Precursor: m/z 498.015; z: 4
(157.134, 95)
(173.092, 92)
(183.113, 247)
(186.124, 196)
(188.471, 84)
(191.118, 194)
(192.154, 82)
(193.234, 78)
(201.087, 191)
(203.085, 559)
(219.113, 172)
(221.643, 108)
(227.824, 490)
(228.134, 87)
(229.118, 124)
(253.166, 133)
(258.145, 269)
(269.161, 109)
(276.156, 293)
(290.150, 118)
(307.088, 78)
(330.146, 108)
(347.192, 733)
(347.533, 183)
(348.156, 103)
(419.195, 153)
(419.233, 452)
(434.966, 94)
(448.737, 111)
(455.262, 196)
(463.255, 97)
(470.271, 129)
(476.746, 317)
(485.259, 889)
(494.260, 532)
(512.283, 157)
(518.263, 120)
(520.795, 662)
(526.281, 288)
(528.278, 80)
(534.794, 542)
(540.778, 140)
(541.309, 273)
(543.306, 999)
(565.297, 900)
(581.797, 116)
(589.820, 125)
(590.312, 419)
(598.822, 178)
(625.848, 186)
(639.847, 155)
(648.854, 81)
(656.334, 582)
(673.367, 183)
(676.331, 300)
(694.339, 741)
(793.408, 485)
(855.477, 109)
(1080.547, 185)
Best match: LREAADKANVQVEAFAEK [99%]
Explained intensity: 63%
Cleavages seen: 11 of 17
Observed mass: 1988.031 Da
Labelled peaks: 565.297 -> y5, 485.259 -> b9++, 694.339 -> y6, 347.192 -> y3, 656.334 -> b6, 534.794 -> b10++, 494.260 -> y4, 793.408 -> y7, 419.233 -> b8-H2O++, 590.312 -> b11-NH3++, 476.746 -> b9-NH3++, 676.331 -> y6-H2O, 276.156 -> y2, 526.281 -> b10-NH3++, 541.309 -> b5, 258.145 -> y2-H2O, 191.118 -> b3-H2O++, 201.087 -> int EA, 598.822 -> b11++, 219.113 -> int AF, 639.847 -> b12-NH3++, 419.195 -> int EAFA, 253.166 -> b2-NH3, 470.271 -> b4, 589.820 -> b11-H2O++, 229.118 -> int VE, 290.150 -> int AFA, 330.146 -> int EAF-H2O, 348.156 -> int EAF, 173.092 -> int EA-CO, 228.134 -> int VQ

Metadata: The sample: material: bacterial colonies isolated from retail chicken meat; medium: selective agar, microaerobic, 37 °C; extract: whole-cell lysate, in-gel trypsin digest. The protease here was trypsin. MS used: Orbitrap Exploris 240.